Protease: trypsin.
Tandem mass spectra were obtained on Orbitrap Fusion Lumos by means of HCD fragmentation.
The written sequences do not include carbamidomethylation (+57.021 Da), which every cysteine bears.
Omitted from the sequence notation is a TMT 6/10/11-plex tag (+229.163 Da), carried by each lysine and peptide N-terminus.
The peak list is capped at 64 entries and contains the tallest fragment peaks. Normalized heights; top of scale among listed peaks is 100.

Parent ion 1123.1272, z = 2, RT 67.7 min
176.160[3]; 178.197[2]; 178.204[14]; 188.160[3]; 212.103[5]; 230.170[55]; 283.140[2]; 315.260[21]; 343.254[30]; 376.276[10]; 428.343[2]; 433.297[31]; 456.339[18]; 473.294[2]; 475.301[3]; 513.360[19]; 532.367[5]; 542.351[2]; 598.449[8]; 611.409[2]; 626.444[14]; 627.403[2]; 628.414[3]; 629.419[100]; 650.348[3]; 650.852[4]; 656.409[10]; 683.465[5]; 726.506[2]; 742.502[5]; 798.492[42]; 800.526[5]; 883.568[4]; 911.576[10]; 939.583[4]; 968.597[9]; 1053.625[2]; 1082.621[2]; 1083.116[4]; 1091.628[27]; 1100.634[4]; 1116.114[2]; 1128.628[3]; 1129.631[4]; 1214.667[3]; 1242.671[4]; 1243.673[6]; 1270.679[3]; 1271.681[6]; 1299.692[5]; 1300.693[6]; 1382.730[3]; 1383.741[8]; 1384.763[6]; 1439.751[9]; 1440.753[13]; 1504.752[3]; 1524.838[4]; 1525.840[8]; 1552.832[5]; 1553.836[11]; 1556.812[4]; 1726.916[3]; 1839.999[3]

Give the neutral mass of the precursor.
The expression (m/z − 1.00728) × 2 evaluates to 2244.240 Da.

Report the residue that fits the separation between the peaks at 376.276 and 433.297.
The gap amounts to 57.021; the matching residue is glycine (G) at residue mass 57.021.

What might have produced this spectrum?
ILGLGDLGCNGM(ox)GIPVGK
Certainty: 99%
Alternative assignments: none close

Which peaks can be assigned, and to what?
y1 (376.276), y2 (433.297), y3 (532.367), y4 (629.419), y5 (742.502), b1 (343.254), b2 (456.339), b3 (513.360), b4 (626.444), b5 (683.465), b6 (798.492), b7 (911.576), b8 (968.597), b9 (1128.628), b10 (1242.671), b11 (1299.692), y4-H2O (611.409), y8-CH4SO (939.583), y9-CH4SO (1053.625), y11-CH4SO (1270.679), b12-CH4SO (1382.730), b13-CH4SO (1439.751), b14-CH4SO (1552.832), a1 (315.260), a2 (428.343), a4 (598.449), a9 (1100.634), whole tag (230.170), b9+i (1129.631), b10+i (1243.673), b11+i (1300.693), b13-CH4SO+i (1440.753)

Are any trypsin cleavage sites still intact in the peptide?
Zero missed sites.